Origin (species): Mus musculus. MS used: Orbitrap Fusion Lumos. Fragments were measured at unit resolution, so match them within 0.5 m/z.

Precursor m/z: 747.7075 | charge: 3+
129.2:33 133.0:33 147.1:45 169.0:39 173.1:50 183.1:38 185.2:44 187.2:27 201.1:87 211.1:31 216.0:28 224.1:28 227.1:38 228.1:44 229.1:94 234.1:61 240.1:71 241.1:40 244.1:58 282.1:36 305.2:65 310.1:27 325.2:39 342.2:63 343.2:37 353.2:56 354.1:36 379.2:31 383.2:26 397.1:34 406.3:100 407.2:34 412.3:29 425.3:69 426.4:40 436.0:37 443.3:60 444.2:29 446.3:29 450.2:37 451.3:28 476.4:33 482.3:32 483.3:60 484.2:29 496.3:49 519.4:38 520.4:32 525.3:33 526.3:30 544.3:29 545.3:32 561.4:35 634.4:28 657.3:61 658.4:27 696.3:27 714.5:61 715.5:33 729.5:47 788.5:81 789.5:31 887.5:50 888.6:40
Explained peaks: 788.5 -> y7 | 887.5 -> y8 | 147.1 -> y1 | 561.4 -> y5 | 397.1 -> b4-H3PO4 | 789.5 -> y7 13C | 446.3 -> y4 | 224.1 -> y4++ | 310.1 -> b3-H3PO4
Best match: T[Phospho]PESFLGPSASSLVNLDSLVK (uncertain) / TPESFLGPSASS[Phospho]LVNLDSLVK (outside chance) / TPESFLGPS[Phospho]ASSLVNLDSLVK (outside chance) / TPESFLGPSAS[Phospho]SLVNLDSLVK (outside chance)
The fragments leave the site open.
Precursor neutral mass: 2240.101 Da